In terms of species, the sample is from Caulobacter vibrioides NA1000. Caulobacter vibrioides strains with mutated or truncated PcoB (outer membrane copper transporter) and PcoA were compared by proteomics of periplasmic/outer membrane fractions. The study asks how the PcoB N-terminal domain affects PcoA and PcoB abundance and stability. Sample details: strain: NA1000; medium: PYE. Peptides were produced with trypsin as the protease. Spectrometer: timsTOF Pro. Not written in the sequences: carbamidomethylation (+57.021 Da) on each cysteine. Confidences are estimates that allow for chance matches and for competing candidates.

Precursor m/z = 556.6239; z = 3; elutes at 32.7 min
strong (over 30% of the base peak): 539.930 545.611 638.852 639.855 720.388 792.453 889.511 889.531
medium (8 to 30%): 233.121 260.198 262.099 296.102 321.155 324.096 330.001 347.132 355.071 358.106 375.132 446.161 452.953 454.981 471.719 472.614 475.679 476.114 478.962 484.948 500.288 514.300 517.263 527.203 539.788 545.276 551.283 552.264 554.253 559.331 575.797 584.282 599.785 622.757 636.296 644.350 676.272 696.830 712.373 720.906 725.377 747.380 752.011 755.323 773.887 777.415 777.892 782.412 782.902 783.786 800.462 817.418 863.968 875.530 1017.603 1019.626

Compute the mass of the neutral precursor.
1666.850 Da = 3 × (m/z − 1.00728).

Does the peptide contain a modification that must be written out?
No, nothing to report.

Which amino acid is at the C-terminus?
Lysine, K.

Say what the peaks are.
{"260.198": "y2 +LK", "792.453": "y7", "889.511": "y8 +P", "1017.603": "y9 +K", "638.852": "y11++ +CV", "720.388": "y12++ +Y", "777.415": "y13++ +N", "375.132": "b3-NH3", "554.253": "b9-NH3++"}

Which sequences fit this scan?
NNYCVKPFTVQGLK (99%)

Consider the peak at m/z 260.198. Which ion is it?
The annotation at m/z 260.198 is y2, which stands for the last 2 residues (LK), charge 1+.

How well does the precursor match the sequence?
We calculate m/z 556.6240, so the error is -0.1 ppm.